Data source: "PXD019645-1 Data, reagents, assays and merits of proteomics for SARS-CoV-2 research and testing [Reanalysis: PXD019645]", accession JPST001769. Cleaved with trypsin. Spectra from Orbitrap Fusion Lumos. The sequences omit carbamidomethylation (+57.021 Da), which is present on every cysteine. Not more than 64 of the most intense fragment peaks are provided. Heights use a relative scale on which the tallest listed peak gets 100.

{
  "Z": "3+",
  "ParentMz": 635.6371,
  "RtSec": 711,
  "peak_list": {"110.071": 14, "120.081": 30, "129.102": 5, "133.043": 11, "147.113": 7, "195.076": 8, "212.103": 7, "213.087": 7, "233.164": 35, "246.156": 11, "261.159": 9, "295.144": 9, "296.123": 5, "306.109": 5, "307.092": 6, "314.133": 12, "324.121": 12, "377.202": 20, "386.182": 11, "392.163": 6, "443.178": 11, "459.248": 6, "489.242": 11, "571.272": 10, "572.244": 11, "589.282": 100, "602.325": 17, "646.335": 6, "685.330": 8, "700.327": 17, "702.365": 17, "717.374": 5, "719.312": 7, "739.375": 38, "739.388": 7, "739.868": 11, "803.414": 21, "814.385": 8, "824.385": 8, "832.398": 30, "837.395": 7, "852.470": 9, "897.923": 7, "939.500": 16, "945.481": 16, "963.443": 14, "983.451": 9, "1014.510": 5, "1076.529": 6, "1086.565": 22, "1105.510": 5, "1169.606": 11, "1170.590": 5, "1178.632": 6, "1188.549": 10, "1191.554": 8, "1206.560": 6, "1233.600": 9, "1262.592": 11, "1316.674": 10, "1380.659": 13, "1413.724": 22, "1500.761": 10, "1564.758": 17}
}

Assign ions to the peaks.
[(246.156, "y2"), (489.242, "y4"), (602.325, "y5"), (739.388, "y6"), (852.470, "y7"), (939.500, "y8"), (1086.565, "y9"), (1233.600, "y10"), (1380.659, "y11"), (739.375, "y12(2+)"), (1564.758, "y13"), (212.103, "b2"), (1169.606, "y10-CH4SO"), (1316.674, "y11-CH4SO"), (1413.724, "y12-CH4SO"), (1500.761, "y13-CH4SO"), (195.076, "b2-NH3"), (324.121, "b3-NH3"), (700.327, "b12-NH3(2+)"), (296.123, "int. PES-H2O"), (314.133, "int. PES"), (392.163, "int. PFM[Oxidation]"), (110.071, "Imm-H"), (120.081, "Imm-F")]

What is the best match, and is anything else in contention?
NPESPFM[Oxidation]FSLHLNEAR
Certainty: near certain
Not ruled out: none

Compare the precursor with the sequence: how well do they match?
The theoretical value, m/z 635.6368, yields a relative error of +0.4 ppm.

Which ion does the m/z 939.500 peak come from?
m/z 939.500: y8, the last 8 residues (SLHLNEAR), charge 1+.

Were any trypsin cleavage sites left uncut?
The peptide contains none.

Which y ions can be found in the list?
y2, y4, y5, y6, y7, y8, y9, y10, y11, y12 and y13.